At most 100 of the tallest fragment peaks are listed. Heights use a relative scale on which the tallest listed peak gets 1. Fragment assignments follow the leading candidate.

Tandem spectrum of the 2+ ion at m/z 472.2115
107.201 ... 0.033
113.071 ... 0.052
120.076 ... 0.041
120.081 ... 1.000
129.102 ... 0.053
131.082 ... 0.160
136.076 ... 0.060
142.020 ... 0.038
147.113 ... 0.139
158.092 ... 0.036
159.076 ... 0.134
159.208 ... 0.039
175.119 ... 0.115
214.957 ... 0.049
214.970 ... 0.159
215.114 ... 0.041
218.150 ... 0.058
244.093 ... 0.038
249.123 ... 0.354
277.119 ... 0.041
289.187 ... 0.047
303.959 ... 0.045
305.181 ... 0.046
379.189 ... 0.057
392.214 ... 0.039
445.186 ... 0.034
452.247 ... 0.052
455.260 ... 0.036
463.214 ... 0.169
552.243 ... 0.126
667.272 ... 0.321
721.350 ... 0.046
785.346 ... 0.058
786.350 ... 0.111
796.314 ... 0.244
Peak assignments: 147.113 -> y1, 218.150 -> y2, 289.187 -> y3, 452.247 -> y4, 785.346 -> y7, 159.076 -> b2, 129.102 -> y1-H2O, 721.350 -> y7-CH4SO, 131.082 -> a2, 136.076 -> Y immonium
Ranked matches:
1. GTGM(+15.99)EYAAK (99%)
Elemental formula: C39H62N10O15S
Mass error: -3.4 ppm
Matched intensity: 20%
Source protein: Death-associated protein kinase 3 (Dapk3, O54784)
Position in protein: 34-42
Neutral mass: 942.408 Da
Order not shown by the fragments: G1-T2, G3-E5
Probably mixed in: FEDC(+57.02)SSAK [z=2] - 277.119 -> b2, 305.181 -> y3, 392.214 -> y4, 552.243 -> y5, 667.272 -> y6, 796.314 -> y7

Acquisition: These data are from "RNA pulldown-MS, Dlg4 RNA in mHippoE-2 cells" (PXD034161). Source organism: Mus musculus. Biotinylated synthetic RNA baits (A or m6A) on streptavidin-agarose incubated with mHippoE-2 cell lysate, washed at least five times, eluted with free biotin; LC-MS/MS on Q Exactive HF. Sample conditions: strain: mHippoE-2; material: hippocampal cell line lysate; extract: RNA pulldown, streptavidin-agarose, biotin elution. Digestion enzyme: trypsin. Instrument = Q Exactive HF.